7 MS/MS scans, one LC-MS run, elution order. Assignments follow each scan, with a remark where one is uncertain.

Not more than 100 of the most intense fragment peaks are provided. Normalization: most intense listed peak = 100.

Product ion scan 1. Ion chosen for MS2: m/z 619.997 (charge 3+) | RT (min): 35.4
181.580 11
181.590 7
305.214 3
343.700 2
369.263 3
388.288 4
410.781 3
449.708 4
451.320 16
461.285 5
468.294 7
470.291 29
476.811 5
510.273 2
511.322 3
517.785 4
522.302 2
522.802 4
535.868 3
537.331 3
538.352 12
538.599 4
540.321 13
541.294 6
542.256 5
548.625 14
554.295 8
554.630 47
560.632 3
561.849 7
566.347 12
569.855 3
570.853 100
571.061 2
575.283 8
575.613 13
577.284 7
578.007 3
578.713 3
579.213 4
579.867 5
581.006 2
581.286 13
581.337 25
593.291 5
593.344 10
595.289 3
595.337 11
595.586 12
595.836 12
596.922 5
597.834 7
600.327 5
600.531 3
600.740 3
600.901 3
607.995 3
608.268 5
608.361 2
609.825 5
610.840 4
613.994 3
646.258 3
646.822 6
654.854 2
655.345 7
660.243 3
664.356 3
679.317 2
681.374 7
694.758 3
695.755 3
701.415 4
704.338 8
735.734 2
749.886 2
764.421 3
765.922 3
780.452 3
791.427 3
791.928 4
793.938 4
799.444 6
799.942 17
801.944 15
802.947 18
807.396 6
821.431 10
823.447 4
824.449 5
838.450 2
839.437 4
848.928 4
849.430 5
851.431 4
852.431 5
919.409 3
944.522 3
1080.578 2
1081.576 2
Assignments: 451.320 = y1, 566.347 = y2, 681.374 = y3, 919.409 = y5, 369.263 = b1++, 470.291 = b3++, 646.822 = b6++, 704.338 = b7++, 821.431 = y5-H3PO4, 461.285 = b3-H2O++, 540.321 = b5-H3PO4++, 597.834 = b6-H3PO4++, 655.345 = b7-H3PO4++, 613.994 = parent-H2O+++, 305.214 = tag ion
Possible sequences:
- [+304.2071]-K[+304.2071]SDGT[+79.9663]DDK[+304.2071] (confidence 50%)
- [+304.2071]-K[+304.2071]S[+79.9663]DGTDDK[+304.2071] (confidence 45%)

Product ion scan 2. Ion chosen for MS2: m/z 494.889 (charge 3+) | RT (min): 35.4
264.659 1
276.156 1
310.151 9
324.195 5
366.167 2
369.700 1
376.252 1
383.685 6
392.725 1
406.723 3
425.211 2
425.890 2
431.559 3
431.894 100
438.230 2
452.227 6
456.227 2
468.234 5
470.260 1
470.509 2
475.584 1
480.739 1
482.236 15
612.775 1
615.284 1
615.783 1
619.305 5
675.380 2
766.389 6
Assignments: 425.211 = y3, 482.236 = y4, 310.151 = y5++, 383.685 = y6++, 376.252 = b1, 766.389 = b4-H3PO4, 452.227 = b5-H3PO4++, 480.739 = b6-H3PO4++
Possible sequences:
- [+304.2071]-AC[+57.0215]T[+79.9663]FHGYSR (confidence 99%)

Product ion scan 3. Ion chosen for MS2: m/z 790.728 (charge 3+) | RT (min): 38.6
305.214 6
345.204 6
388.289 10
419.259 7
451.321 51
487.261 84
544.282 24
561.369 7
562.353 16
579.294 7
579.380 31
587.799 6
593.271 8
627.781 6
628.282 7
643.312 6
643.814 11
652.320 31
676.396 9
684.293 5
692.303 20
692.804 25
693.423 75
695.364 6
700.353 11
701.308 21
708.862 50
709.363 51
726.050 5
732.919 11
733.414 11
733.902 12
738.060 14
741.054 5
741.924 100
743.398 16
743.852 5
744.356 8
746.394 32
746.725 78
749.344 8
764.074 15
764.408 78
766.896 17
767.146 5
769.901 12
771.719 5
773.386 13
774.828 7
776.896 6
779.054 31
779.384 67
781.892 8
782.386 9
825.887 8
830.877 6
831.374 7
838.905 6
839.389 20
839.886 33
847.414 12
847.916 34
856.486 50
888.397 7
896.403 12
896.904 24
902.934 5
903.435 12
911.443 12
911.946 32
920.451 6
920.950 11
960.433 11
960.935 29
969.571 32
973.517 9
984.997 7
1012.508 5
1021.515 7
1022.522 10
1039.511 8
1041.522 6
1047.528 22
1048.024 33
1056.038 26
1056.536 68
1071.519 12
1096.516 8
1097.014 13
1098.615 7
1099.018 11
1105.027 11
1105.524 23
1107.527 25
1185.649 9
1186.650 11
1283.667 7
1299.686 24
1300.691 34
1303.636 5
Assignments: 451.321 = y1, 579.380 = y2, 693.423 = y3, 856.486 = y4, 969.571 = y5, 1098.615 = y6, 1185.649 = y7, 1299.686 = y8, 419.259 = b1, 345.204 = b3++, 593.271 = b7++, 701.308 = b9++, 839.389 = b11++, 896.403 = b12++, 960.433 = b13++, 561.369 = y2-H2O, 562.353 = y2-NH3, 676.396 = y3-NH3, 973.517 = b6-H3PO4, 487.261 = b6-H3PO4++, 544.282 = b7-H3PO4++, 587.799 = b8-H3PO4++, 627.781 = b8-H2O++, 1303.636 = b9-H3PO4, 652.320 = b9-H3PO4++, 692.303 = b9-H2O++, 708.862 = b10-H3PO4++, 749.344 = b10-NH3++, 830.877 = b11-NH3++, 847.414 = b12-H3PO4++, 911.443 = b13-H3PO4++, 305.214 = tag ion, 628.282 = b8-H2O++ isotope, 692.804 = b9-H2O++ isotope, 709.363 = b10-H3PO4++ isotope, 831.374 = b11-NH3++ isotope, 839.886 = b11++ isotope, 896.904 = b12++ isotope, 1186.650 = y7 isotope, 1300.691 = y8 isotope
Possible sequences:
- [+304.2071]-NNRSNT[+79.9663]NSELYNQK[+304.2071] (confidence 75%)
- [+304.2071]-NNRS[+79.9663]NTNSELYNQK[+304.2071] (confidence 25%)

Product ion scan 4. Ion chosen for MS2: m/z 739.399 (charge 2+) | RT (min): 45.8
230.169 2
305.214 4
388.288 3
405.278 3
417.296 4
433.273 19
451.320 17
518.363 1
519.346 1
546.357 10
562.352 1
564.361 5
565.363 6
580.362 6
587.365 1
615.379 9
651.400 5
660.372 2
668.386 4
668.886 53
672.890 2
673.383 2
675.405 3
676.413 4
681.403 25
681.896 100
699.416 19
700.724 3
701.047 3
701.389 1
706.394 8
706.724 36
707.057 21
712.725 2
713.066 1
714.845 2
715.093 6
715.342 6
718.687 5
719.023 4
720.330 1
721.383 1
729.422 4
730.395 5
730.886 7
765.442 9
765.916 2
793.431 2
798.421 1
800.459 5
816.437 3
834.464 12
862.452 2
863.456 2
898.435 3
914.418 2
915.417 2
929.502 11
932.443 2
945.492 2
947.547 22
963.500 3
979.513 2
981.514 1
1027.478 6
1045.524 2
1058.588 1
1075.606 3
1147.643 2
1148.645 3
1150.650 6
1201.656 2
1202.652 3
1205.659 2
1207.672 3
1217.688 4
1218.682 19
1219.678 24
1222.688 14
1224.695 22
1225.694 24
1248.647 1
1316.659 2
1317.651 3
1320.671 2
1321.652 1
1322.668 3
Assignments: 451.320 = y1, 580.362 = y2, 651.400 = y3, 765.442 = y4, 932.443 = y5, 1045.524 = y6, 433.273 = b1, 546.357 = b2, 898.435 = b5, 1027.478 = b6, 562.352 = y2-H2O, 834.464 = y5-H3PO4, 915.417 = y5-NH3, 947.547 = y6-H3PO4, 615.379 = b3-H3PO4, 729.422 = b4-H3PO4, 800.459 = b5-H3PO4, 929.502 = b6-H3PO4, 405.278 = a1, 518.363 = a2, 730.395 = parent-H2O++, 730.886 = parent-NH3++, 305.214 = tag ion
Possible sequences:
- [+304.2071]-QLS[+79.9663]NAEK[+304.2071] (confidence 99%)

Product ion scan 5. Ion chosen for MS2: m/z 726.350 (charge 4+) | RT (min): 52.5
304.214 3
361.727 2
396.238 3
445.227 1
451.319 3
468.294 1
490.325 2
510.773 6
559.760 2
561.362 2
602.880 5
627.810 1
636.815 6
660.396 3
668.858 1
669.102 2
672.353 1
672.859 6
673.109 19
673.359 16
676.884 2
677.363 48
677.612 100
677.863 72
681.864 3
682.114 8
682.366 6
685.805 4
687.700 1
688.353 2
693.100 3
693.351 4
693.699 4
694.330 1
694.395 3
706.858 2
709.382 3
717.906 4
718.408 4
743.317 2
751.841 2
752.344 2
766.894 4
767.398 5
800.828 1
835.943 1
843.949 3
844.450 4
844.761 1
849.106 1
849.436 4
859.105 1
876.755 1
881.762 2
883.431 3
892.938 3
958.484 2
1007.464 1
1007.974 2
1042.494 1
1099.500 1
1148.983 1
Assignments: 451.319 = y1, 304.214 = y2++, 361.727 = y3++, 445.227 = y4++, 559.760 = y6++, 685.805 = y8++, 743.317 = y9++, 800.828 = y10++, 490.325 = b3++, 561.362 = b5++, 709.382 = b7++, 766.894 = b8++, 892.938 = b10++, 1007.464 = b12++, 396.238 = y4-H3PO4++, 510.773 = y6-H3PO4++, 636.815 = y8-H3PO4++, 694.330 = y9-H3PO4++, 751.841 = y10-H3PO4++, 602.880 = b6-H3PO4++, 660.396 = b7-H3PO4++, 717.906 = b8-H3PO4++, 843.949 = b10-H3PO4++, 958.484 = b12-H3PO4++, 1099.500 = b14-H3PO4++, 718.408 = b8-H3PO4++ isotope, 752.344 = y10-H3PO4++ isotope, 767.398 = b8++ isotope, 844.450 = b10-H3PO4++ isotope, 1007.974 = b12++ isotope
Possible sequences:
- [+304.2071]-IK[+304.2071]EAAT[+79.9663]DDHDNDS[+79.9663]DRK[+304.2071] (confidence 99%)

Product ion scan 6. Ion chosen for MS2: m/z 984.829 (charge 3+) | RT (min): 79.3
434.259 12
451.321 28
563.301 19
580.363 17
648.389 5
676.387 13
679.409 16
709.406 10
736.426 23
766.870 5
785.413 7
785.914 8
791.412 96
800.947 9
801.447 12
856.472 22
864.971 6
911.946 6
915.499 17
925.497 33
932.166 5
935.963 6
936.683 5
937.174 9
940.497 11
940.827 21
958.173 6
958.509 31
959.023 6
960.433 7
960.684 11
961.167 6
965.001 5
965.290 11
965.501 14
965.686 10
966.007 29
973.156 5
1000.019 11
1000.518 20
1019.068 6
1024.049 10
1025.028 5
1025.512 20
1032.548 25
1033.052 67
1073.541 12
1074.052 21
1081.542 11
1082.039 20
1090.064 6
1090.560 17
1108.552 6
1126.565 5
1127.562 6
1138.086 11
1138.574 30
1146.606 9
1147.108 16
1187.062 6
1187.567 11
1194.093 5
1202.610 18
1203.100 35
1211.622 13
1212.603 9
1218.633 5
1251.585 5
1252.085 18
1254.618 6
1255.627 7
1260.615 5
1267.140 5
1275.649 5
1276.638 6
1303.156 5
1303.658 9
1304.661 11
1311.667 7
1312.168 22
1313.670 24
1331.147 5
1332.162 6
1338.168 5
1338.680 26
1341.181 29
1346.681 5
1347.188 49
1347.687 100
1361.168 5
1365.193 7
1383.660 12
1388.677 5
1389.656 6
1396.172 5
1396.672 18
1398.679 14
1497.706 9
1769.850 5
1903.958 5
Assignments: 451.321 = y1, 580.363 = y2, 709.406 = y3, 856.472 = y4, 785.413 = y7++, 1081.542 = y12++, 434.259 = b1, 563.301 = b2, 676.387 = b3, 791.412 = b4, 1025.512 = b6, 1126.565 = b7, 1254.618 = b8, 1383.660 = b9, 1497.706 = b10, 965.501 = b11++, 1187.062 = b14++, 1251.585 = b15++, 925.497 = y5-H3PO4, 679.409 = y6-H3PO4++, 736.426 = y7-H3PO4++, 800.947 = y8-H3PO4++, 864.971 = y9-H3PO4++, 915.499 = y10-H3PO4++, 1032.548 = y12-H3PO4++, 1090.064 = y13-H3PO4++, 1146.606 = y14-H3PO4++, 1108.552 = b7-H2O, 648.389 = a3, 785.914 = y7++ isotope, 801.447 = y8-H3PO4++ isotope, 966.007 = b11++ isotope, 1082.039 = y12++ isotope, 1127.562 = b7 isotope, 1147.108 = y14-H3PO4++ isotope, 1187.567 = b14++ isotope, 1255.627 = b8 isotope
Possible sequences:
- [+304.2071]-EEIDYATQENK[+304.2071]S[+79.9663]FEEK[+304.2071] (confidence 99%)

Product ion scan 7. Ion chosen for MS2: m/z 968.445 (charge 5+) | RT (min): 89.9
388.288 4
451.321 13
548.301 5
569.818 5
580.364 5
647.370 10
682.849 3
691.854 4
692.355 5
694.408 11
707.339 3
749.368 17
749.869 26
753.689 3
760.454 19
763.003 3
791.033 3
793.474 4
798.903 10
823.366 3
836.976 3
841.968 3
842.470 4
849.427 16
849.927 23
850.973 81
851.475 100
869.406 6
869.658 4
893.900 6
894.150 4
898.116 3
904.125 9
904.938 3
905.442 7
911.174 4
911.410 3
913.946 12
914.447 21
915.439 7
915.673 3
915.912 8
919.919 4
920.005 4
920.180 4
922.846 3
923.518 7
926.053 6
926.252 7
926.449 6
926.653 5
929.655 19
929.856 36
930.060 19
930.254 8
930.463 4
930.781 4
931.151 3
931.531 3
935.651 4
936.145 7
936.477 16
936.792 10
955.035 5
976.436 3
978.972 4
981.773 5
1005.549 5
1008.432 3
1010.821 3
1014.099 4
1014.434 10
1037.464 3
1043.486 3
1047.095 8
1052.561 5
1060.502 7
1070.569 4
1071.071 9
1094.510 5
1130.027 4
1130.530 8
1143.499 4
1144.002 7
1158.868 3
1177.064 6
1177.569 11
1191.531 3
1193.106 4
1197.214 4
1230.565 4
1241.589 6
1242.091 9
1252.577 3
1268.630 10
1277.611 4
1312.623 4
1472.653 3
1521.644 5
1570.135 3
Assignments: 451.321 = y1, 580.364 = y2, 694.408 = y3, 793.474 = y4, 569.818 = y7++, 691.854 = y9++, 749.368 = y10++, 798.903 = y11++, 849.427 = y12++, 913.946 = y13++, 1143.499 = y16++, 548.301 = b2, 647.370 = b3, 760.454 = b4, 923.518 = b5, 1052.561 = b6, 1268.630 = b8, 850.973 = b9++, 1177.064 = b14++, 1241.589 = b15++, 682.849 = y9-H2O++, 904.938 = y13-H2O++, 905.442 = y13-NH3++, 1094.510 = y16-H3PO4++, 1130.027 = y17-H3PO4++, 841.968 = b9-H2O++, 1070.569 = b13-H3PO4++, 692.355 = y9++ isotope, 749.869 = y10++ isotope, 842.470 = b9-H2O++ isotope, 849.927 = y12++ isotope, 851.475 = b9++ isotope, 914.447 = y13++ isotope, 1130.530 = y17-H3PO4++ isotope, 1144.002 = y16++ isotope, 1177.569 = b14++ isotope, 1242.091 = b15++ isotope
Possible sequences:
- [+304.2071]-QDVLYETDK[+304.2071]PQT[+79.9663]MDEAS[+79.9663]YEETVDEDAHHVNEK[+304.2071] (confidence 85%)
- [+304.2071]-QDVLYET[+79.9663]DK[+304.2071]PQTMDEAS[+79.9663]YEETVDEDAHHVNEK[+304.2071] (confidence 5%)

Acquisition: Species sampled: Plasmodium falciparum 3D7. Experimental condition: strain: 3D7; material: schizonts; treatment: compound 2 for 2 h then washout for 15 min; extract: phosphopeptides (SMOAC TiO2 and Fe-NTA), high pH reversed-phase fraction; tmt mix: PKG-GFP control, pkg T695A and pkg T695E lines (rapamycin treated), 3 biological x 2 technical replicates; fraction: 4. For digestion, trypsin was used. The peptide ions were fragmented by CID; the mass spectrometer was Orbitrap Eclipse.